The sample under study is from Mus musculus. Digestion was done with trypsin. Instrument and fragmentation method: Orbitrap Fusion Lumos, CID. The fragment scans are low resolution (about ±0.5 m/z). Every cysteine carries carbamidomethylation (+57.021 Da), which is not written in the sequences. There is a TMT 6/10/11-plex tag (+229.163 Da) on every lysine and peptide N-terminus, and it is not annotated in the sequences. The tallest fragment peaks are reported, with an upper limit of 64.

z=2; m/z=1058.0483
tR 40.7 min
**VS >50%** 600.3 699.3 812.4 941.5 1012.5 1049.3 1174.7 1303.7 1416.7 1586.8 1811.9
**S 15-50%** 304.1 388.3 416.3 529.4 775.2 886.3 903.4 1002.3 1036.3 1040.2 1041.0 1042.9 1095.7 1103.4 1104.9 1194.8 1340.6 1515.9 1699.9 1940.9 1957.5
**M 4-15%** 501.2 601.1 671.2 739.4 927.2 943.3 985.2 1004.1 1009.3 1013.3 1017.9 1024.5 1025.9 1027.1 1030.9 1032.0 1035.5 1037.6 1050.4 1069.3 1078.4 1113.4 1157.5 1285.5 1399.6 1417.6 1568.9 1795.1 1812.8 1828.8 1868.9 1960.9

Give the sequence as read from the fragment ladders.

Precursor m/z = 1058.0483, charge = 2+, neutral mass = 2114.082 Da.

y ladder, read from the C-terminal end, beginning with water plus a proton (19.018):
y2 304.1: +285.1 = a gap that could be E + R, or V + W
y ion 775.2: +471.1 = a gap that could be K(+229.16) + N
y ion 903.4: +128.2 = Q
y ion 1002.3: +98.9 = V
y ion 1103.4: +101.1 = T
y ion 1174.7: +71.3 = A
y ion 1303.7: +129.0 = E
y ion 1416.7: +113.0 = L/I
y ion 1515.9: +99.2 = V
y ion 1586.8: +70.9 = A
y ion 1699.9: +113.1 = L/I
y ion 1828.8: +128.9 = E
End of the y ladder to MH+: 286.3 = G with the terminal +229.16

Reading the b ions from the N-terminus, with a proton (1.007) as the start:
b ion 416.3: +415.3 = a gap that could be W, or A + D, or E + G, or S + V, after taking off the terminal +229.16
b ion 529.4: +113.1 = L/I
b ion 600.3: +70.9 = A
b ion 699.3: +99.0 = V
b ion 812.4: +113.1 = L/I
b ion 941.5: +129.1 = E
b ion 1012.5: +71.0 = A
b ion 1113.4: +100.9 = T
b ion 1340.6: +227.2 = a gap that could be A + R, or L/I + N, or Q + V
b ion 1568.9: +228.3 = a gap that could be D + L/I, or E + V, or M + P, or N + N
b ion 1811.9: +243.0 = a gap that could be D + Q, or E + N, or G + W, or R + S
b ion 1940.9: +129.0 = E
Interval from the last b ion to the full peptide (MH+ less H2O): 156.2 = R

These steps get as far as GELAVLEATVQ[228.3][243.0]ER, leaving the gaps open. L = Leu or Ile.

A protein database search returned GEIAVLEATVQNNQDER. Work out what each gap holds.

NN weighs 228.086, for the gap of 228.3.
QD weighs 243.086, for the gap of 243.0.
Whole peptide: calculated 2114.081 Da, measured 2114.082.

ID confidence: very strong
Interpreted peaks: 304.1 -> y(2), 775.2 -> y(6), 903.4 -> y(7), 1002.3 -> y(8), 1103.4 -> y(9), 1174.7 -> y(10), 1303.7 -> y(11), 1416.7 -> y(12), 1515.9 -> y(13), 1586.8 -> y(14), 1699.9 -> y(15), 1828.8 -> y(16), 416.3 -> b(2), 529.4 -> b(3), 600.3 -> b(4), 699.3 -> b(5), 812.4 -> b(6), 941.5 -> b(7), 1012.5 -> b(8), 1113.4 -> b(9), 1340.6 -> b(11), 1568.9 -> b(13), 1811.9 -> b(15), 1940.9 -> b(16), 886.3 -> y(7)-NH3, 985.2 -> y(8)-NH3, 1157.5 -> y(10)-NH3, 1285.5 -> y(11)-H2O, 1399.6 -> y(12)-NH3, 1095.7 -> b(9)-H2O, 1194.8 -> b(10)-H2O, 388.3 -> a(2), 501.2 -> a(3), 1049.3 -> precursor-H2O^2, 1013.3 -> b(8) isotope, 1417.6 -> y(12) isotope, 1812.8 -> b(15) isotope